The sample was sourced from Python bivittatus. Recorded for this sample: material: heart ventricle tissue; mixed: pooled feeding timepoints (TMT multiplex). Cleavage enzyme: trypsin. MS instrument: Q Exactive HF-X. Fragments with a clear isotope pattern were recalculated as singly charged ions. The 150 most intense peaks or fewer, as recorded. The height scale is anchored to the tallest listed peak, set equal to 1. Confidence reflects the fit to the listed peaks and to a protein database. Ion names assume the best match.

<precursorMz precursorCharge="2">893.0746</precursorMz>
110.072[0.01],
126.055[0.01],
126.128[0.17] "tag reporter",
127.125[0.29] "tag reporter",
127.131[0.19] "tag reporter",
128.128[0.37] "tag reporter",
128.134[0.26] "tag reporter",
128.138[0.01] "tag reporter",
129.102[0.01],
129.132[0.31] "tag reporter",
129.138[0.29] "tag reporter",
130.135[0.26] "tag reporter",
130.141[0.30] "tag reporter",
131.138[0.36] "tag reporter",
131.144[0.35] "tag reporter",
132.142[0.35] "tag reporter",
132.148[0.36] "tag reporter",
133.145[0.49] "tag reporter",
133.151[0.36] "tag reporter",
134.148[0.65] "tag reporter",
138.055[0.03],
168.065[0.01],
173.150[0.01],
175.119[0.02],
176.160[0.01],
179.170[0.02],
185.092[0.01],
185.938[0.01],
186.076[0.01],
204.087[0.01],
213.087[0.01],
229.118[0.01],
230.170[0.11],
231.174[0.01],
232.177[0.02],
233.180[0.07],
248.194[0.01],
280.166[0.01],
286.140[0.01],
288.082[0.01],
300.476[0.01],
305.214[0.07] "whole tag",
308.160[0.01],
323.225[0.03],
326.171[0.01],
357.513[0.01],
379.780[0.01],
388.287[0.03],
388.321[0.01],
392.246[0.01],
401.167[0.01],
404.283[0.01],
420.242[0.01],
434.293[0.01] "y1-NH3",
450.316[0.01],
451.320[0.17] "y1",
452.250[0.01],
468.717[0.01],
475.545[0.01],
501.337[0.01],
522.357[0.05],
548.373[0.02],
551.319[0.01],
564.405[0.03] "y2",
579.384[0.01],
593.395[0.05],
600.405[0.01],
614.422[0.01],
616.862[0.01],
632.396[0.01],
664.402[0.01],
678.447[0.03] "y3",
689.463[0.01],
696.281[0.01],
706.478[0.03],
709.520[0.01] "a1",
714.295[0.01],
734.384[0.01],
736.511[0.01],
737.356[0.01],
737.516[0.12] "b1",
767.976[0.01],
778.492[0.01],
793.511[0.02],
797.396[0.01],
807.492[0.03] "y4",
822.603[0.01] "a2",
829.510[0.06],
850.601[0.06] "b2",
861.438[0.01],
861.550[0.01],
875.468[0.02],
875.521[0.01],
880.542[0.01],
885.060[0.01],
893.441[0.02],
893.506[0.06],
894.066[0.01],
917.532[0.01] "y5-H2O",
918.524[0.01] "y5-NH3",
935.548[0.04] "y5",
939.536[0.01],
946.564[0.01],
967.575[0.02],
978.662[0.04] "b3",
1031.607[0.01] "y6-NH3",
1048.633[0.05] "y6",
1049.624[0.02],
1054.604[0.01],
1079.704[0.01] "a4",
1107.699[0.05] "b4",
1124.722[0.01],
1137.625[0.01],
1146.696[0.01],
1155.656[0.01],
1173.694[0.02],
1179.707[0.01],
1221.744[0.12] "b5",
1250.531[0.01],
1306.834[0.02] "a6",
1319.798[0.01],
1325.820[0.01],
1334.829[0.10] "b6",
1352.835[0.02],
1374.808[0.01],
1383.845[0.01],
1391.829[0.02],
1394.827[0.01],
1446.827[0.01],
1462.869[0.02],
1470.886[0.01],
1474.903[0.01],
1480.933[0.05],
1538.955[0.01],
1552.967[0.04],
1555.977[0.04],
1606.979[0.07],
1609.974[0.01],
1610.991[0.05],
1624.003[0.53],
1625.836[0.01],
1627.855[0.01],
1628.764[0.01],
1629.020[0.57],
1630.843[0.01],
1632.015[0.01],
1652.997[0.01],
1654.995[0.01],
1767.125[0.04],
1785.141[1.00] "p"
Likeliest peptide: (tmtpro)-K(tmtpro)LQENLK(tmtpro)
Estimated confidence: 50%
Alternative assignments: (tmtpro)-K(tmtpro)IQENIK(tmtpro) 50%
The sequence fits with Ile and with Leu.